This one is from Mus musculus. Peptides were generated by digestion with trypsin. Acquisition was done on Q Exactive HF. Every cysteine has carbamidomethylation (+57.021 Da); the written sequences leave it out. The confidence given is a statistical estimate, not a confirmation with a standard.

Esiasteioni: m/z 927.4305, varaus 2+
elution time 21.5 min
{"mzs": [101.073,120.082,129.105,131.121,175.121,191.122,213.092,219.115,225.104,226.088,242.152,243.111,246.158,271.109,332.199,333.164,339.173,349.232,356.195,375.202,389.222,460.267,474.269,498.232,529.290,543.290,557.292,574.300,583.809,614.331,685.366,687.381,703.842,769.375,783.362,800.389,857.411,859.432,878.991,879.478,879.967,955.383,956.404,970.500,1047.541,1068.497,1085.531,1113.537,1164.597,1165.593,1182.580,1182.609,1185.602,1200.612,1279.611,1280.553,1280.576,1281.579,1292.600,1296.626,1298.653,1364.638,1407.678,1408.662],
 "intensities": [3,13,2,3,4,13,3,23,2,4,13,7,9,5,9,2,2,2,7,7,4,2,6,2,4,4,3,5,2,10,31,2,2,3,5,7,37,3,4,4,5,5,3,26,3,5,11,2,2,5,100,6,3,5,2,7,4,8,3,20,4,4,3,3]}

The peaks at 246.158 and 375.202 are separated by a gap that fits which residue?
That is a gap of 129.044, so it matches glutamate (E) (residue mass 129.043).

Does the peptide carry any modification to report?
Yes, this peptide has phosphorylation on S13.

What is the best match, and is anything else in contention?
AFLQNPDLGDAAS[Phospho]VEAR, 99%

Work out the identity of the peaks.
1182.58 -> y12-H3PO4; 857.41 -> y9-H3PO4; 685.37 -> y7-H3PO4; 970.50 -> y10-H3PO4; 219.12 -> b2; 1296.63 -> y13-H3PO4; 120.08 -> immonium F; 242.15 -> internal LQ; 191.12 -> a2; 1085.53 -> y11-H3PO4; 614.33 -> y6-H3PO4; 332.20 -> b3; 246.16 -> y2; 375.20 -> y3; 800.39 -> y8-H3PO4; 1280.55 -> y12; 243.11 -> internal QN; 356.20 -> internal LQN; 474.27 -> y4; 955.38 -> y9; 574.30 -> b5; 543.29 -> y5-H3PO4; 389.22 -> internal FLQ; 175.12 -> y1; 769.38 -> y15-H3PO4 2+

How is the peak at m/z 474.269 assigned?
mz=474.269; ion=y4; description=the last 4 residues (VEAR), charge 1+

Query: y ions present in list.
y1, y2, y3, y4, y9 and y12.